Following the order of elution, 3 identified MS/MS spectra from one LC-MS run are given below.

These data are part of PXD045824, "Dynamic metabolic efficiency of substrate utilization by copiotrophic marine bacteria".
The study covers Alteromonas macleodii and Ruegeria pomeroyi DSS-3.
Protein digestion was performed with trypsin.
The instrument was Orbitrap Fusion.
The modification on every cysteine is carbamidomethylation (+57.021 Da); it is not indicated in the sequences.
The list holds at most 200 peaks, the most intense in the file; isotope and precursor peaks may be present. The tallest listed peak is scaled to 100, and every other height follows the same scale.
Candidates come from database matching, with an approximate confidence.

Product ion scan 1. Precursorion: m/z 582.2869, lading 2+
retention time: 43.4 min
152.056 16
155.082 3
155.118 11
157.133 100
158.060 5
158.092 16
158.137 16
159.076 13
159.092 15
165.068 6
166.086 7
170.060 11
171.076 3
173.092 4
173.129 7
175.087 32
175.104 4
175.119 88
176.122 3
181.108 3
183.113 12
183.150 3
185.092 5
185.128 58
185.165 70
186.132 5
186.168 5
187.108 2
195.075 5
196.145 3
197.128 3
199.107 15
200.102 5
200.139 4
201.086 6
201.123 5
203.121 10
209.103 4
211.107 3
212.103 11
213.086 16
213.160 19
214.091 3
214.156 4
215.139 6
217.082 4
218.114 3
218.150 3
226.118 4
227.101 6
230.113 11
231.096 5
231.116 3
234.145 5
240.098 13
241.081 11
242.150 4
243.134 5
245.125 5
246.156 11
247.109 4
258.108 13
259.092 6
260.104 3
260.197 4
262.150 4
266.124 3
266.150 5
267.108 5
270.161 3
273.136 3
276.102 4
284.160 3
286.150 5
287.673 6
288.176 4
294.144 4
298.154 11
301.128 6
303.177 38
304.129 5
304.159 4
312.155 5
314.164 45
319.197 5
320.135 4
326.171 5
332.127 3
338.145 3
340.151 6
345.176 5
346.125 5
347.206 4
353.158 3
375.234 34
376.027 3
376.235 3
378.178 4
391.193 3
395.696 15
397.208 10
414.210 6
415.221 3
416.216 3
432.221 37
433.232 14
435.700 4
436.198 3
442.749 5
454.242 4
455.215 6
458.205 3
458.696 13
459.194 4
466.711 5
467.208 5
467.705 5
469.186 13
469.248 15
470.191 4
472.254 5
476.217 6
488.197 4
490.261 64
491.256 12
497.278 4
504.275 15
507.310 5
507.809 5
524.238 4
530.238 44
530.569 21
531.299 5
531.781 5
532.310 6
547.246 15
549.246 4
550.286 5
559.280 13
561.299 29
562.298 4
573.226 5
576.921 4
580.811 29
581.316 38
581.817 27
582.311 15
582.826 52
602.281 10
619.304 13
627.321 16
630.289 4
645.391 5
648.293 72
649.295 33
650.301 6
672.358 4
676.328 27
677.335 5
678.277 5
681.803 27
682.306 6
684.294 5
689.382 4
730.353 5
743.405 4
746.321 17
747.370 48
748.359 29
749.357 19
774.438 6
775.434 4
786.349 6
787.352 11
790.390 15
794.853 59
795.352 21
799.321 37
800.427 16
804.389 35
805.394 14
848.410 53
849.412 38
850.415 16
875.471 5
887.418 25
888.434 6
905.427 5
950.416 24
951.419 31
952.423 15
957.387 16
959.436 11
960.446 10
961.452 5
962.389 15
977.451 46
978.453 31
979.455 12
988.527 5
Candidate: LVM(ox)QGDSLER
Confidence: 99%
Next best: none in contention
Fragment assignments: 175.12 y1+; 185.17 a2+; 804.39 y7+; 951.42 y8+; 676.33 y6+; 887.42 y8-CH4SO+; 213.16 b2+; 158.09 y1-NH3+; 952.42 y8+ iso1; 504.28 y4+; 805.39 y7+ iso1; 619.30 y5+; 787.35 y7-NH3+; 602.28 y5-NH3+; 476.22 y8++; 677.34 y6+ iso1; 467.71 y8-NH3++; 186.17 a2+ iso1; 286.15 y2-H2O+; 550.29 precursor-CH4SO++; 304.16 y2+; 176.12 y1+ iso1
Likely also present: ALETVTDEQR [z=2] - 185.13 b2+; 303.18 y2+; 415.22 b4+; 432.22 y3+; 547.25 y4+; 648.29 y5+; 848.41 y7+; 977.45 y8+

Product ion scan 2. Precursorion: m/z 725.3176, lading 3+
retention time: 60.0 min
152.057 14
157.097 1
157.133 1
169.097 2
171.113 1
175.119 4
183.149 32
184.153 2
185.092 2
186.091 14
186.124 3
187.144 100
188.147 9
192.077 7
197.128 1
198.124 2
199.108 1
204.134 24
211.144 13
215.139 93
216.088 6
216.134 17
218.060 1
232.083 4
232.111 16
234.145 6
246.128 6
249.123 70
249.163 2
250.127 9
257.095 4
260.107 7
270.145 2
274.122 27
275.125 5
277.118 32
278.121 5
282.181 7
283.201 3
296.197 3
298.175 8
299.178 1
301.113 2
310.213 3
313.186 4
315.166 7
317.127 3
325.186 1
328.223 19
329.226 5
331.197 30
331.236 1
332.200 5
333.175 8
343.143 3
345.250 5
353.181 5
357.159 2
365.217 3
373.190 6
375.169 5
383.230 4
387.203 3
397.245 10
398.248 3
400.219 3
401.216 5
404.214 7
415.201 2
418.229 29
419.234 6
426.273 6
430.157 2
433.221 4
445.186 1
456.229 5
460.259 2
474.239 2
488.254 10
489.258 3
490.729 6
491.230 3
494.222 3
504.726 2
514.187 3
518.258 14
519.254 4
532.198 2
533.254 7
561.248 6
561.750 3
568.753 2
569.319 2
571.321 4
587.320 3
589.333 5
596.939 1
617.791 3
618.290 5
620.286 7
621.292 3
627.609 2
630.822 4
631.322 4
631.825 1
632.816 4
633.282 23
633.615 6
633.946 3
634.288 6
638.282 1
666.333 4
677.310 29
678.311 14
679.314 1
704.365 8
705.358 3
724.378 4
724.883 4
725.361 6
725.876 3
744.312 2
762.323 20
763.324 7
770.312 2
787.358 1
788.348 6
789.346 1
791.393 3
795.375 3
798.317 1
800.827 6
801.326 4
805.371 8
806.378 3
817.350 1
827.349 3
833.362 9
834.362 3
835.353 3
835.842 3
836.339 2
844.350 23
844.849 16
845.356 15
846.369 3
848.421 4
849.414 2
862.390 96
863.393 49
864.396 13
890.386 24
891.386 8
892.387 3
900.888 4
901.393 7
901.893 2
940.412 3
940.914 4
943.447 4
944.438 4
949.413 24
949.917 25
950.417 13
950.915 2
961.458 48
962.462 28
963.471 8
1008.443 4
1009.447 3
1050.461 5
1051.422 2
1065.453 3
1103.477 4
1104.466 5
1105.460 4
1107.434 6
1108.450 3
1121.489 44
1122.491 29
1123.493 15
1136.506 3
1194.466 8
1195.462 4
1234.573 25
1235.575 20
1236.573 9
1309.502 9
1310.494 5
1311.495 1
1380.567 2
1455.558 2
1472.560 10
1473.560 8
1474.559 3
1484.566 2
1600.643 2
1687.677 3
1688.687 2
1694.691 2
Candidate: FEPISKYDSGCGAEDNAEGK
Confidence: 99%
Next best: none in contention
Fragment assignments: 249.12 a2+; 277.12 b2+; 949.92 y18++ iso1; 949.41 y18++; 890.39 y9+; 204.13 y2+; 844.35 y16++; 633.28 y6+; 762.32 y7+; 844.85 y16++ iso1; 845.36 y16++ iso2; 518.26 y5+; 950.42 y18++ iso2; 1472.56 y14+; 1309.50 y13+; 250.13 a2+ iso1; 833.36 y8+; 891.39 y9+ iso1; 1473.56 y14+ iso1; 298.18 int. PIS; 333.18 y3+; 1194.47 y12+; 704.37 int. PISKYD; 404.21 y4+; 315.17 y3-H2O+; 763.32 y7+ iso1; 901.39 y17++ iso1; 426.27 int. PISK; 1107.43 y11+; 800.83 y15++; 634.29 y6+ iso1; 1050.46 b9-NH3+; 1310.49 y13+ iso1; 589.33 int. PISKY; 278.12 b2+ iso1; 801.33 y15++ iso1; 900.89 y17++; 433.22 b7++; 848.42 b7-NH3+; 1195.46 y12+ iso1; 940.91 y18-H2O++ iso1; 186.12 y2-H2O+; 1474.56 y14+ iso2; 494.22 int. SKYD; 940.41 y18-H2O++; 834.36 y8+ iso1; 835.84 y16-NH3++; 892.39 y9+ iso2; 1687.68 y16+; 835.35 y16-H2O++; 1688.69 y16+ iso1; 836.34 y16-NH3++ iso1; 744.31 y7-H2O+; 950.92 y18++ iso3; 301.11 int. DNA; 901.89 y17++ iso2; 1600.64 y15+; 430.16 int. AEDN; 1311.50 y13+ iso2; 299.18 int. PIS iso1
Likely also present: TLLCVGQGSDSPSK [z=2] - 215.14 b2+; 234.15 y2+; 328.22 b3+; 331.20 y3+; 418.23 y4+; 488.25 b4+; 533.25 y5+; 587.32 b5+; 620.29 y6+; 677.31 y7+; 805.37 y8+; 862.39 y9+; 961.46 y10+; 1121.49 y11+; 1234.57 y12+

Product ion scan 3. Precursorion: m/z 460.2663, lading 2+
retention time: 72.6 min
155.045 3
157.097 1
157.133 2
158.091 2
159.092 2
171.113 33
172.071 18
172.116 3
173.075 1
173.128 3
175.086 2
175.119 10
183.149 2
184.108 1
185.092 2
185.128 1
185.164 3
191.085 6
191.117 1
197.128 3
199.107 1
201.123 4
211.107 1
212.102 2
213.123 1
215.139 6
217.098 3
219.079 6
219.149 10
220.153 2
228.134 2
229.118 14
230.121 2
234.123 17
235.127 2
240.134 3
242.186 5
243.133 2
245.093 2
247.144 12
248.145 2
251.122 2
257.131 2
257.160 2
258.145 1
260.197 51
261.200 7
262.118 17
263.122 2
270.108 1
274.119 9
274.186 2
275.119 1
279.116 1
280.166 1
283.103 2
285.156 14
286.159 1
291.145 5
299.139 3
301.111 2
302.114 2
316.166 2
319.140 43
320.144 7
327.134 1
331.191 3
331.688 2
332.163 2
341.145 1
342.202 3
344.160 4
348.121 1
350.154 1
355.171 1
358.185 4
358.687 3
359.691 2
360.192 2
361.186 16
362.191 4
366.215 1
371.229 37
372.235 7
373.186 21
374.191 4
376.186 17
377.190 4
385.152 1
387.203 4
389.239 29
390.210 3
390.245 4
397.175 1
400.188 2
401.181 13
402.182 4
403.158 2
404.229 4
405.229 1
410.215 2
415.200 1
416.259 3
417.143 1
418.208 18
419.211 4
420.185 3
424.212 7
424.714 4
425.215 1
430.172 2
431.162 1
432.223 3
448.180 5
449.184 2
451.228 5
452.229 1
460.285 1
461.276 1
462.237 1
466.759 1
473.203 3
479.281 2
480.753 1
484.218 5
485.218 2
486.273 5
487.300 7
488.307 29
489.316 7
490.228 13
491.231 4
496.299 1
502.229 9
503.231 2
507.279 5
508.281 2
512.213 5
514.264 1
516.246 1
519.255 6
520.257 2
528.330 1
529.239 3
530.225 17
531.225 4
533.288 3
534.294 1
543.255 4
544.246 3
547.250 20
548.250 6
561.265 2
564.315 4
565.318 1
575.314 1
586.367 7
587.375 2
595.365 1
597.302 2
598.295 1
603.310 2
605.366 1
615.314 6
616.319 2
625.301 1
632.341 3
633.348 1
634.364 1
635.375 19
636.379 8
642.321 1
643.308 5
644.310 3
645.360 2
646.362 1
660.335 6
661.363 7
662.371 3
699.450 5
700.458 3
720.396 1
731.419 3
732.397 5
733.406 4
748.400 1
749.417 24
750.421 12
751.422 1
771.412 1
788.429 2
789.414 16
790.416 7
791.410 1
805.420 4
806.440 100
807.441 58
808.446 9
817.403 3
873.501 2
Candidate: IGNFVEIK
Confidence: 99%
Next best: none in contention
Fragment assignments: 806.44 y7+; 807.44 y7+ iso1; 260.20 y2+; 319.14 int. GNF; 371.23 y3-H2O+; 171.11 b2+; 389.24 y3+; 488.31 y4+; 749.42 y6+; 635.38 y5+; 418.21 int. GNFV; 172.07 int. GN; 376.19 int. FVE; 234.12 int. NF-CO; 262.12 int. NF; 361.19 int. NFV; 789.41 y7-NH3+; 229.12 int. VE; 285.16 b3+; 490.23 int. NFVE; 750.42 y6+ iso1; 247.14 int. FV; 219.15 int. FV-CO; 808.45 y7+ iso2; 636.38 y5+ iso1; 320.14 int. GNF iso1; 790.42 y7-NH3+ iso1; 261.20 y2+ iso1; 372.24 y3-H2O+ iso1; 660.34 b6+; 215.14 int. EI-CO; 242.19 y2-H2O+; 732.40 y6-NH3+; 643.31 b6-NH3+; 377.19 int. FVE iso1; 404.23 a4+; 201.12 int. VE-CO; 491.23 int. NFVE iso1; 419.21 int. GNFV iso1; 362.19 int. NFV iso1; 390.25 y3+ iso1; 733.41 y6-NH3+ iso1; 342.20 int. VEI; 632.34 a6+; 172.12 b2+ iso1; 432.22 b4+; 644.31 b6-NH3+ iso1; 263.12 int. NF iso1; 788.43 y7-H2O+; 248.15 int. FV iso1; 235.13 int. NF-CO iso1; 220.15 int. FV-CO iso1; 230.12 int. VE iso1; 257.16 a3+; 243.13 int. EI; 514.26 b5-NH3+; 286.16 b3+ iso1; 751.42 y6+ iso2; 633.35 a6+ iso1; 211.11 int. VE-H2O; 173.08 int. GN iso1; 415.20 b4-NH3+; 642.32 b6-H2O+; 405.23 a4+ iso1